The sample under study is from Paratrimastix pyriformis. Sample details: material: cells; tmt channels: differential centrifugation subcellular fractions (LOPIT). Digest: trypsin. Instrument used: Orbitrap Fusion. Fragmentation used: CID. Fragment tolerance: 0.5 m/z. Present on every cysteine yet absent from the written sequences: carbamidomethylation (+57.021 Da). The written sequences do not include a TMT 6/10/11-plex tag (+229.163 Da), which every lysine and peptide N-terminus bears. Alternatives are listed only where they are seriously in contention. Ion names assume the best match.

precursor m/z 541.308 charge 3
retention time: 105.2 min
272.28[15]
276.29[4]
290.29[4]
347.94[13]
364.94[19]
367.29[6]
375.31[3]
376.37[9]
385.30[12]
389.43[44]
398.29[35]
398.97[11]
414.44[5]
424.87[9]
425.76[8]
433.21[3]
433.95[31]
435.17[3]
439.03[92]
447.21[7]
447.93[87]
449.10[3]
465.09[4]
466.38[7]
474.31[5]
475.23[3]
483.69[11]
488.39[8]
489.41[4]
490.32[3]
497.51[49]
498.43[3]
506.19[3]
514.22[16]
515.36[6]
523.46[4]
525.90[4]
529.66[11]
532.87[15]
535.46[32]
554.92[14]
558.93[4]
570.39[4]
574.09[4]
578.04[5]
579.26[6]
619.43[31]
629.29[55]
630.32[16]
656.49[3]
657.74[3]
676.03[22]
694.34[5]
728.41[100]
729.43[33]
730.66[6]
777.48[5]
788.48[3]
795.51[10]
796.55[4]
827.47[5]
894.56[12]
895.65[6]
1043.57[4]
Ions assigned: 272.28 -> y2; 385.30 -> y3; 514.22 -> y4; 629.29 -> y5; 728.41 -> y6; 364.94 -> y6++; 827.47 -> y7; 414.44 -> y7++; 1043.57 -> y9; 466.38 -> b2; 290.29 -> b3++; 347.94 -> b4++; 795.51 -> b5; 398.29 -> b5++; 894.56 -> b6; 447.93 -> b6++; 497.51 -> b7++; 554.92 -> b8++; 619.43 -> b9++; 676.03 -> b10++; 777.48 -> b5-H2O; 439.03 -> b6-H2O++; 535.46 -> p-H2O+++; 515.36 -> y4 isotope; 630.32 -> y5 isotope; 729.43 -> y6 isotope; 796.55 -> b5 isotope; 895.65 -> b6 isotope
First choice: HVLDTVVDELPR
Estimated confidence: 99%
Calculated monoisotopic mass: 1620.9038 Da | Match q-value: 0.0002 | Precursor neutral mass: 1620.902 Da | Stretches of unproven order: H1-V2, P11-R12